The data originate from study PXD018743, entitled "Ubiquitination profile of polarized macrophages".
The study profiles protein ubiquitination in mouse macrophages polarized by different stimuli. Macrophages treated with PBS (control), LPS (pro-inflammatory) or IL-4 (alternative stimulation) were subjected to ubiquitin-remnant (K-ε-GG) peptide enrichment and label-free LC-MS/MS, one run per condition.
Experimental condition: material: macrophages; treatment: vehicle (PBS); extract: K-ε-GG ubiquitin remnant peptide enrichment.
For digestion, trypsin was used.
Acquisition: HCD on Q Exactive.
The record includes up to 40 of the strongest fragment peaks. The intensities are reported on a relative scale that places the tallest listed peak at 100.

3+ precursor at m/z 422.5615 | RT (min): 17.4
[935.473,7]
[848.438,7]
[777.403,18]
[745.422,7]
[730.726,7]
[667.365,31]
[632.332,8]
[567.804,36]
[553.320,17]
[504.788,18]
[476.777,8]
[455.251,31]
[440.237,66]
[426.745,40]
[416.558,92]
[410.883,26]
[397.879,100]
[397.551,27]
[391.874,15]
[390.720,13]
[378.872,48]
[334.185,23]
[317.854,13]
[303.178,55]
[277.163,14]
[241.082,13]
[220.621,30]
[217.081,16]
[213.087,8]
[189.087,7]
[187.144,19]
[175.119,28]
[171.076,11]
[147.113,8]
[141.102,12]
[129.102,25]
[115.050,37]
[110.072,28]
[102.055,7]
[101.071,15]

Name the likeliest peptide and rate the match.
QEVK[GG]NLHQR
P(correct): 0.99

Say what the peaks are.
101.071 a1, 102.055 immonium E, 110.072 immonium H, 175.119 y1, 220.621 y3^2, 241.082 b2-NH3, 277.163 y4^2, 303.178 y2, 334.185 y5^2, 416.558 prec-H2O^3, 440.237 y3, 455.251 y6^2, 504.788 y7^2, 553.320 y4, 667.365 y5

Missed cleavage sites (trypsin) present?
Zero.

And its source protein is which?
Tyrosine-protein phosphatase non-receptor type 6 (Ptpn6, P29351), residues 254 to 262.

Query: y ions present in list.
y1, y2, y3, y4, y5, y6 and y7.

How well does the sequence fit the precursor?
Calculated m/z: 422.5618; error: -0.8 ppm.